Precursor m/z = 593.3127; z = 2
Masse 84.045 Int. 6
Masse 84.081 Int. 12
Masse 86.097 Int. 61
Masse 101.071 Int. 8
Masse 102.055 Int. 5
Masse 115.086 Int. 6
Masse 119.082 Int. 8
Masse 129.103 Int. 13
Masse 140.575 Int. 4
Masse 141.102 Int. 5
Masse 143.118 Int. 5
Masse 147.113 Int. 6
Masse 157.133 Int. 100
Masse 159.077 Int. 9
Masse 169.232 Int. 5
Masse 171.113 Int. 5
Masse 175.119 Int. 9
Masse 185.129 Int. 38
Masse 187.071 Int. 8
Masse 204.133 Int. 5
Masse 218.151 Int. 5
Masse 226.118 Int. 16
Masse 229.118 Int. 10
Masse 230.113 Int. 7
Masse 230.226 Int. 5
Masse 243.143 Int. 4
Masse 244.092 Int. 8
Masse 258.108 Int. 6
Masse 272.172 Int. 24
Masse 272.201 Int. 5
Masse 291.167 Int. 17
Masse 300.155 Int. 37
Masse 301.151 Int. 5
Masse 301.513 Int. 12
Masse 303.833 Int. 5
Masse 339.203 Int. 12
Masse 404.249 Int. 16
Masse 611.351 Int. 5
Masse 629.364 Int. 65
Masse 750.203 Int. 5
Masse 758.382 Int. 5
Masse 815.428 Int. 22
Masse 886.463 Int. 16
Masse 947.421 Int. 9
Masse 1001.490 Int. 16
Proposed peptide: ALDAGEPQISGK
Assignment confidence: 0.70
Runners-up: ALDAGEPQLSGK [0.25]
Fragment assignments (first sequence):
imm E-H2O: 84.045
imm K-NH3: 84.081
imm L/I: 86.097
imm Q: 101.071
imm E: 102.055
y1-H2O: 129.103
y1: 147.113
a2: 157.133
internal-DA-CO: 159.077
b2: 185.129
internal-DA: 187.071
y2: 204.133
internal-PQ: 226.118
internal-LD: 229.118
internal-DAG: 244.092
internal-AGE: 258.108
y3: 291.167
b3: 300.155
internal-PQI: 339.203
y4: 404.249
y6-H2O: 611.351
y6: 629.364
y8: 815.428
y9: 886.463
y10: 1001.490

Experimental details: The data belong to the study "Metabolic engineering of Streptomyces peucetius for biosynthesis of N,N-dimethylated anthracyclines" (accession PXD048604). Sampled organism(s): Streptomyces peucetius subsp. caesius. Proteins were cut into peptides with trypsin. Fragmentation by HCD; spectra measured on Q Exactive HF.